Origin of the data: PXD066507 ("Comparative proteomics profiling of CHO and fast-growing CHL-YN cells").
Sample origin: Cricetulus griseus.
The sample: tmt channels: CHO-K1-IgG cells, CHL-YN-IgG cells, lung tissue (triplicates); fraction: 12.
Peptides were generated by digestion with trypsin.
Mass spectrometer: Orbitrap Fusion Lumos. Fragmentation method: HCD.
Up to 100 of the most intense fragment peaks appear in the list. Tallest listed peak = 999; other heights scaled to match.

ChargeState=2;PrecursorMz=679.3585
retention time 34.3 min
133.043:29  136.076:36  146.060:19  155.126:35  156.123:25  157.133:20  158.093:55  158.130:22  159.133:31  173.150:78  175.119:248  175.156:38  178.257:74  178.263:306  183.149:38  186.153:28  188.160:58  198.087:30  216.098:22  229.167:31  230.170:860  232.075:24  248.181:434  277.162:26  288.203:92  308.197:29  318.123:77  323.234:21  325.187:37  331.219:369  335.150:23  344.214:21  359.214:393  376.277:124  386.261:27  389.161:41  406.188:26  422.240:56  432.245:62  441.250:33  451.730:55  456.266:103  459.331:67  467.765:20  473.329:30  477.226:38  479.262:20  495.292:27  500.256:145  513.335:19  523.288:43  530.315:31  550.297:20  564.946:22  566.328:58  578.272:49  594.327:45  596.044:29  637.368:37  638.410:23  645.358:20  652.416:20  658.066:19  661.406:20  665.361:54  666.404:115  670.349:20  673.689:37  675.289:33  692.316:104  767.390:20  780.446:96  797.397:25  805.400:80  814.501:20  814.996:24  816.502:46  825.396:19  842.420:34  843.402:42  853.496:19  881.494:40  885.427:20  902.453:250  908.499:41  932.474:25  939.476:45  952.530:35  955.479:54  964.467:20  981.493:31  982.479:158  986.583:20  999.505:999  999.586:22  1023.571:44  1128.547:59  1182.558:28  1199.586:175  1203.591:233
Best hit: [TMT6plex]-EPPLNTAAC[Carbamidomethyl]R
Confidence: 0.99
Alternatives: none close
Elemental formula: C54[13C]4H97N16[15N]O18S | Calculated mass: 1356.7023 Da | Precursor mass error: +0.1 ppm | Explained intensity: 60% | Bond coverage: 9 of 9
Interpreted peaks:
999.505	y9
230.170	intact tag
359.214	b1
331.219	a1
902.453	y8
175.119	y1
982.479	y9-NH3
500.256	y9^2
666.404	b4
692.316	y6
456.266	b2
780.446	b5
805.400	y7
318.123	y2-NH3
422.240	internal-PPLN
158.093	y1-NH3
451.730	y8^2
578.272	y5
594.327	internal-PPLNTA
1023.571	b8
523.288	internal-PPLNT
389.161	y3-NH3
881.494	b6
477.226	y4
325.187	internal-PLN
952.530	b7
675.289	y6-NH3
981.493	y9-H2O
198.087	internal-NT-H2O
308.197	internal-PPL
133.043	imm C(cam)
406.188	y3
232.075	internal-AC[Carbamidomethyl]
335.150	y2
638.410	a4
216.098	internal-NT
670.349	precursor-H2O^2
885.427	y8-NH3
853.496	a6